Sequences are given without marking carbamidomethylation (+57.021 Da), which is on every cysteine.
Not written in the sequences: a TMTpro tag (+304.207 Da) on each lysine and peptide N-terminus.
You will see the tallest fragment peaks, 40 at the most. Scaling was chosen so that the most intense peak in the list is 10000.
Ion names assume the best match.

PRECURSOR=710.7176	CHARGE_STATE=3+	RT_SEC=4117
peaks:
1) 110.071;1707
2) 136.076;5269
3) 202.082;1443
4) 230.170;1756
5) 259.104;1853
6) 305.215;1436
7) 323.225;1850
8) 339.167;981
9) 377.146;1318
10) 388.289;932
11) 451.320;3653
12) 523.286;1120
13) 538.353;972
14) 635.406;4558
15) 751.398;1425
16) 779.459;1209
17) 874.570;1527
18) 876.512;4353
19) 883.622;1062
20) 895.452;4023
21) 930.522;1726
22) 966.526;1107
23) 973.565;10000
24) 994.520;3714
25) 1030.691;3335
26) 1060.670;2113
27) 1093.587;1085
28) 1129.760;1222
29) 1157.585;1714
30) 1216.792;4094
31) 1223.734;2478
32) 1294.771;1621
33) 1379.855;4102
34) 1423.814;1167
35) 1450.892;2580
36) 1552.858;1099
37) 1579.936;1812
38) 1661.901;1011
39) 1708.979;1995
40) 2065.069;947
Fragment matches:
451.320 → y1+ +K
538.353 → y2+ +S
635.406 → y3+ +P
779.459 → y5+ +GS
876.512 → y6+ +P
973.565 → y7+ +P
523.286 → b2+ +AM(+15.99)
751.398 → b4+ +LD
895.452 → b6+ +SG
994.520 → b7+ +V
1157.585 → b8+ +Y
930.522 → b7-CH4SO+
1093.587 → b8-CH4SO+
966.526 → a7+
339.167 → int PPGS
136.076 → imm Y
305.215 → tag ion
Likeliest peptide: AM(+15.99)LDSGVYPPGSPSK (high, 99%)
Formula: C82[13C]14H154N18[15N]4O29S | Theoretical neutral mass: 2129.1324 Da | Share of listed intensity explained: 53% | Cleavages seen: 10 of 14 | Species: Rattus norvegicus

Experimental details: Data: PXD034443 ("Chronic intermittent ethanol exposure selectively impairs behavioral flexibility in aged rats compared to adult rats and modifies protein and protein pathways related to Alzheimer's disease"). The biological material was derived from Rattus norvegicus. Sample details: material: hippocampus; time: young adult (8 weeks old at start); tmt mix: ethanol gavage and water gavage rats; fraction: 3. Proteolysis was carried out with trypsin. The measurements were made on Q Exactive HF.